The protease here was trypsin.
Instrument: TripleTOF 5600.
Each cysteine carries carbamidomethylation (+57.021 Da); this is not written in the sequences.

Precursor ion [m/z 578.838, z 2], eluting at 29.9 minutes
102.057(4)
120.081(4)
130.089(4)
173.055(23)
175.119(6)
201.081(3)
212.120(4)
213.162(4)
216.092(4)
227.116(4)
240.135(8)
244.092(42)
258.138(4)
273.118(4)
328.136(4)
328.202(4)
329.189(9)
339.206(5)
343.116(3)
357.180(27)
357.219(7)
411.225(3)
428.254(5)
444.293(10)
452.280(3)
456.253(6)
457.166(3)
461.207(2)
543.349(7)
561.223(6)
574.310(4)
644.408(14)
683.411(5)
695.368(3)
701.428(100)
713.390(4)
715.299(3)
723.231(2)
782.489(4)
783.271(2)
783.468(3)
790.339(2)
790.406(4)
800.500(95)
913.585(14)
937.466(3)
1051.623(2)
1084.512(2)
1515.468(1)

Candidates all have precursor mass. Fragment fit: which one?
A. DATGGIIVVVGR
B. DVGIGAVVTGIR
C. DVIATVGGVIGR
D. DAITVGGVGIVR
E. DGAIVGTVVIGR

Chosen: E (DGAIVGTVVIGR).

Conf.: very strong
Ions assigned: y1 at 175.12, y4 at 444.29, y6 at 644.41, y7 at 701.43, y8 at 800.50, y9 at 913.59, b2 at 173.06, b3 at 244.09, b4 at 357.18, b5 at 456.25, b8 at 713.39, y3-NH3 at 328.20, y7-H2O at 683.41, y8-H2O at 782.49, y8-NH3 at 783.47, b8-H2O at 695.37, a5 at 428.25